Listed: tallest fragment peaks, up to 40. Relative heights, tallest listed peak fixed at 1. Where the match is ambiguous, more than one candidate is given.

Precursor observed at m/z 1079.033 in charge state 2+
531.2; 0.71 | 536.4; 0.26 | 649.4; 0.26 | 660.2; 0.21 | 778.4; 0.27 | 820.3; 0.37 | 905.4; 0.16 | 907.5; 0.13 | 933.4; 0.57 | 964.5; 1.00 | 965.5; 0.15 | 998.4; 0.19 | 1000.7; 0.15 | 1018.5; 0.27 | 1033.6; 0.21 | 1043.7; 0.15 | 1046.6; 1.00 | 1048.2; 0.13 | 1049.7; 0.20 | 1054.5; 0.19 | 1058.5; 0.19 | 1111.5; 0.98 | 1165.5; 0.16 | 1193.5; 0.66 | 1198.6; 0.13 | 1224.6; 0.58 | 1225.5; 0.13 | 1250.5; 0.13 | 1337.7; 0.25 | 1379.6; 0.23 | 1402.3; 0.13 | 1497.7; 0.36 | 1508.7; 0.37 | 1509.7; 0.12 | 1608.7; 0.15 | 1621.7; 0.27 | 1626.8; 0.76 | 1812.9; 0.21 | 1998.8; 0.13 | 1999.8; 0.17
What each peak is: 1046.6 b7, 964.5 y6, 1111.5 y7, 1626.8 y11, 531.2 b3, 1193.5 b8, 1224.6 y8, 933.4 b6, 1508.7 b11, 820.3 b5, 1497.7 y10, 778.4 y4, 1018.5 a7, 1621.7 b12, 649.4 y3, 536.4 y2, 1337.7 y9, 1379.6 b10, 1812.9 y13, 660.2 b4, 905.4 a6, 1165.5 a8, 965.5 y6 M+1, 1608.7 y11-H2O, 907.5 y5, 1225.5 y8 M+1, 1250.5 b9, 1509.7 b11 M+1
Best candidate: [TMT6plex]-DADEC[Carbamidomethyl]LLFGEEIC[Carbamidomethyl]K[TMT6plex]
Estimated confidence: 99%
Mods: a TMT 6/10/11-plex tag on the N-terminus, carbamidomethylation on C5, carbamidomethylation on C13 and a TMT 6/10/11-plex tag on K14 | Molecular formula: C87[13C]8H151N19[15N]2O31S2 | Share of listed intensity explained: 85% | Cleavages seen: 11 of 13 | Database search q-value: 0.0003 | Organism: Mus musculus | Neutral mass: 2156.051 Da | Order not shown by the fragments: A2-D3, C13-K14

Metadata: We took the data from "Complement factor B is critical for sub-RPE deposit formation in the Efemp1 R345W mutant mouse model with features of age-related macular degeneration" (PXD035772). The sample originates from Mus musculus. Digestion: trypsin. Setup: Orbitrap Fusion Lumos, CID. Fragment m/z values are accurate only to about 0.5.